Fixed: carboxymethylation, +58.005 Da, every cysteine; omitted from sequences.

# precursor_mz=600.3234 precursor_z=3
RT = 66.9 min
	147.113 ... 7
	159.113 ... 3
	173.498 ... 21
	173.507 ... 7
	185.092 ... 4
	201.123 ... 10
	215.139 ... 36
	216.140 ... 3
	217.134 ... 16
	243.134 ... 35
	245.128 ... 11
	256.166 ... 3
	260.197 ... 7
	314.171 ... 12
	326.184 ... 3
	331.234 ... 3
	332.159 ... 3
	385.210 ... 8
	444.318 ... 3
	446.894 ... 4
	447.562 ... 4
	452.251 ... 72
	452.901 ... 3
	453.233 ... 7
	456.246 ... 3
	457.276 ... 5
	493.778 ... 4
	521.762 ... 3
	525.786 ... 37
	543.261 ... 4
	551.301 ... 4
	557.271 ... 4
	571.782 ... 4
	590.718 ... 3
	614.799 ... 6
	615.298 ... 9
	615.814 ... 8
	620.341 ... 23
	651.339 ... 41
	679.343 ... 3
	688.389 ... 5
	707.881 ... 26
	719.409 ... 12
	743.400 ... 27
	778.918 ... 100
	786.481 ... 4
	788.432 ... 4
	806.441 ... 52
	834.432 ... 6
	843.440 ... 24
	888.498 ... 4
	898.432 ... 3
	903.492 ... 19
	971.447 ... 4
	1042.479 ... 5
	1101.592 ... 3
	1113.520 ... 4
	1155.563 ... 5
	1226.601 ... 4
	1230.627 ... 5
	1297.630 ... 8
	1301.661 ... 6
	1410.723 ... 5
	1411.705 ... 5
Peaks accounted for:
147.113 → y1
260.197 → y2
331.234 → y3
444.318 → y4
786.481 → y7
1101.592 → y10
551.301 → y10(2+)
1230.627 → y11
615.814 → y11(2+)
1301.661 → y12
651.339 → y12(2+)
707.881 → y13(2+)
743.400 → y14(2+)
778.918 → y15(2+)
843.440 → y16(2+)
243.134 → b2
314.171 → b3
385.210 → b4
1226.601 → b12
834.432 → y16-H2O(2+)
215.139 → a2
256.166 → int AAI
Possible identities:
- LEAAIAEAEDRGELALK | 0.99
Mods: none | Molecular formula: C77H131N21O28 | Theoretical neutral mass: 1797.9472 Da | Precursor error: +0.6 ppm | Matched intensity: 47% | Backbone bonds with an ion: 13 of 16 | Stretches of unproven order: A8-D10, R11-G12

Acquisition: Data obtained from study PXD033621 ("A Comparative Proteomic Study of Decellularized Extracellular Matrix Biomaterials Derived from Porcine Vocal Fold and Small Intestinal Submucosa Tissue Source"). The sample is from Sus scrofa. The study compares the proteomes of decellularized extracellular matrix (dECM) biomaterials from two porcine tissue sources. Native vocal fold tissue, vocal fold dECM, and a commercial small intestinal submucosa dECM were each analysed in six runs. The sample: material: vocal fold; treatment: decellularized. Protease: trypsin. The measurements were made on Orbitrap Fusion.